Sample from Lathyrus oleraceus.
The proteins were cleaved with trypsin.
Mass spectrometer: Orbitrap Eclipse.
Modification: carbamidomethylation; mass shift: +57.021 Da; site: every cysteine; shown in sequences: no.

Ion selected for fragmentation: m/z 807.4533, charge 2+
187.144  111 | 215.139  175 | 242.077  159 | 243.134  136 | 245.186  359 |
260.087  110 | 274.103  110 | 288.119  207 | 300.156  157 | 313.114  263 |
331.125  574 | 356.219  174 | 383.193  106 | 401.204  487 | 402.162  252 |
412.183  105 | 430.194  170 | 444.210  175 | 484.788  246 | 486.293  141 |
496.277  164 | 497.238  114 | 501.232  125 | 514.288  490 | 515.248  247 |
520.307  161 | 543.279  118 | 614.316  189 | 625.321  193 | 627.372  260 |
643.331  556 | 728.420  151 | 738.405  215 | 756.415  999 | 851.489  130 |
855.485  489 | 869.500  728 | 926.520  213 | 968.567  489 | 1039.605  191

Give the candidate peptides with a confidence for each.
ITGEILEIVAGSDALI
Confidence: very high
Other possibilities: none in contention

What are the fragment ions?
245.19: y2 | 215.14: b2 | 401.20: b4 | 514.29: b5 | 627.37: b6 | 756.42: b7 | 869.50: b8 | 968.57: b9 | 1039.61: b10 | 383.19: b4-H2O | 496.28: b5-H2O | 738.41: b7-H2O | 851.49: b8-H2O | 187.14: a2 | 486.29: a5 | 728.42: a7 | 242.08: internal GSD-H2O | 243.13: internal EI | 260.09: internal GSD | 274.10: internal SDA | 288.12: internal TGE | 300.16: internal GEI | 331.13: internal AGSD | 356.22: internal EIL

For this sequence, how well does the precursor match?
From the calculated m/z, 807.4535, an error of -0.2 ppm follows.